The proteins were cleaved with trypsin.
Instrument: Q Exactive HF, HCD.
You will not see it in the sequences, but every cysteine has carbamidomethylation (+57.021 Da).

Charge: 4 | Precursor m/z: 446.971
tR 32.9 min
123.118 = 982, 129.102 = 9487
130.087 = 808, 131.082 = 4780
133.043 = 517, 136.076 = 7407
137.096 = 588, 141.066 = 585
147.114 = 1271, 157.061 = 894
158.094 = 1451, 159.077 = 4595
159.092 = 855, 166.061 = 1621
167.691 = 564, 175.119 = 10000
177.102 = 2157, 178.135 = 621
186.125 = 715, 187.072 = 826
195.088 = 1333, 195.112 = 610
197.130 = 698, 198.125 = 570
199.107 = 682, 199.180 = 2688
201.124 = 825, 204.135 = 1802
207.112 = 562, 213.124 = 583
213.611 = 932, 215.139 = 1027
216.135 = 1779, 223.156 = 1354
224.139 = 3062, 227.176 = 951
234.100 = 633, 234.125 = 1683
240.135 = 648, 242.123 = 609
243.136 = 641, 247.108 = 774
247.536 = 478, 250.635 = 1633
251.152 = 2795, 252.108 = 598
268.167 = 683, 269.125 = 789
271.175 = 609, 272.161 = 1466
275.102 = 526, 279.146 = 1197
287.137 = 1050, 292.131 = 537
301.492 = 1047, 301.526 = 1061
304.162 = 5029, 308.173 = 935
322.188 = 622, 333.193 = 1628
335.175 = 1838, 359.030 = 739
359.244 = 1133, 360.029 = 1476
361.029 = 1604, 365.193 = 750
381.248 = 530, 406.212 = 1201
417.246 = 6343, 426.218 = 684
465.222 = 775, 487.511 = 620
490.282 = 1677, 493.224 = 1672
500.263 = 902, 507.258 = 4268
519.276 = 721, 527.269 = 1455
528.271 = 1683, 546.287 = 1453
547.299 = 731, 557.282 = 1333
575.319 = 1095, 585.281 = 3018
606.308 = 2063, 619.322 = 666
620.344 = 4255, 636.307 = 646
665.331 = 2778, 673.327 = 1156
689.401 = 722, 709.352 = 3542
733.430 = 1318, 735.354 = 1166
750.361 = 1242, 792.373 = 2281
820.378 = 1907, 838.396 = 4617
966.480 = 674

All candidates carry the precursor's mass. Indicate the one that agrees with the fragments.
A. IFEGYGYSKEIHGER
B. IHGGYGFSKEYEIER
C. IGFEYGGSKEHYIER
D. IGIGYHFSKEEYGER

Result: B, IHGGYGFSKEYEIER.

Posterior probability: 0.99
Marked peaks: imm. Y at 136.076 | y1-17 at 158.094 | y1 at 175.119 | a2 at 223.156 | b2 at 251.152 | int HGG at 252.108 | y2-17 at 287.137 | int GFS at 292.131 | y2 at 304.162 | b3 at 308.173 | b4 at 365.193 | y3 at 417.246 | y8^2 at 527.269 | y4-18 at 528.271 | y4 at 546.287 | a6 at 557.282 | b6 at 585.281 | y5 at 709.352 | y6-18 at 820.378 | y6 at 838.396 | y7 at 966.480
Apparently also in the isolation window: SAIITAMGK, 2+, precursor 446.25. Ions: y1 at 147.114 | b2 at 159.077 | y2 at 204.135 | b3 at 272.161 | y3 at 335.175 | y4 at 406.212 | y5 at 507.258 | y6 at 620.344 | y7 at 733.430